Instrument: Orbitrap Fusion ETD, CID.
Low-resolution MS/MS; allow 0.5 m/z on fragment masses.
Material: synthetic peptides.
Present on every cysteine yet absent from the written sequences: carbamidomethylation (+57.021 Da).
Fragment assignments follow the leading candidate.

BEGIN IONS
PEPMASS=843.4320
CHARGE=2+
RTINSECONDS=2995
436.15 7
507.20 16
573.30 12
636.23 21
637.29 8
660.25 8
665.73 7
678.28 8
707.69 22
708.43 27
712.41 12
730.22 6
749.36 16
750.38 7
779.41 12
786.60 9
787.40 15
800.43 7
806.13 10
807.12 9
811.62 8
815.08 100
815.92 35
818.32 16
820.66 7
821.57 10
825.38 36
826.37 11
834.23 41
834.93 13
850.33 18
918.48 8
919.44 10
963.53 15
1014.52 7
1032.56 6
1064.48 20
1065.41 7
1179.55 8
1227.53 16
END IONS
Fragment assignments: y3 +CTR at 436.15 | y4 +A at 507.20 | y5 +E at 636.23 | y6 +L at 749.36 | y7 +T at 850.33 | y8 +L at 963.53 | y9 +T at 1064.48 | y10 +Y at 1227.53 | b10 at 1179.55 | y12-H2O 2+ at 712.41 | b7-H2O at 818.32 | b8-H2O at 919.44 | b9-H2O at 1032.56 | precursor-H2O 2+ at 834.23 | y5 M+1 at 637.29 | y6 M+1 at 750.38 | y9 M+1 at 1065.41
Matches:
* PFTLYTLTLEACTR 99%
PTMs: only the fixed ones
Molecular formula: C76H120N18O23S
Precursor mass error: +0.0 ppm
Explained intensity: 39%
Bond coverage: 8 of 13
Observed mass: 1684.849 Da
Order not shown by the fragments: P1-L4, C12-R14